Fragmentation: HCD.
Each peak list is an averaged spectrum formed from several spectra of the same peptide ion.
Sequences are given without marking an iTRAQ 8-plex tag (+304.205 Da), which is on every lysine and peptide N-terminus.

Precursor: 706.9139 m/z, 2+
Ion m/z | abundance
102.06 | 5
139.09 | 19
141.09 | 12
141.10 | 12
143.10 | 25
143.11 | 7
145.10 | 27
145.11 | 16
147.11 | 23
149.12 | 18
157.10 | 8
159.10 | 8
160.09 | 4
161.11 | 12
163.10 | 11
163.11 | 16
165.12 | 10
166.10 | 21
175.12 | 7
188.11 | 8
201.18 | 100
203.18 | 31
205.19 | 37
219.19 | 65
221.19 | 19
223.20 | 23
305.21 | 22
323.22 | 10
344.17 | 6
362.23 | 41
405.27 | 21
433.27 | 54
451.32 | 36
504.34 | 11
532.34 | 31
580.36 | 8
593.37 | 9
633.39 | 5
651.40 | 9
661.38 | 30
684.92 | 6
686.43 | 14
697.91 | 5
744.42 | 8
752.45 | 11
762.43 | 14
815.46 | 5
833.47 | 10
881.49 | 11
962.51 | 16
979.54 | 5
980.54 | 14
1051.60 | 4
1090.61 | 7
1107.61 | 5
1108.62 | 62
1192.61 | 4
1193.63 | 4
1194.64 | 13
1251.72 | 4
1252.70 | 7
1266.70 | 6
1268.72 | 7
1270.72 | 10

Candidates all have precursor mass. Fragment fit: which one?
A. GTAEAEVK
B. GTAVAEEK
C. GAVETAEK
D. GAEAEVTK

Option: C; peptide: GAVETAEK. Looking at matched b and y ions, we get 4 for A, 7 for B, 14 for C and 6 for D.

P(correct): 0.99
Annotation: imm E = 102.06, cleaved tag = 305.21, b1 = 362.23, a2 = 405.27, b2 = 433.27, y1 = 451.32, a3 = 504.34, b3 = 532.34, y2 = 580.36, y3-H2O = 633.39, y3 = 651.40, b4 = 661.38, p-H2O++ = 697.91, b5-H2O = 744.42, y4 = 752.45, b5 = 762.43, b6-H2O = 815.46, b6 = 833.47, y5 = 881.49, b7 = 962.51, y6 = 980.54, y7 = 1051.60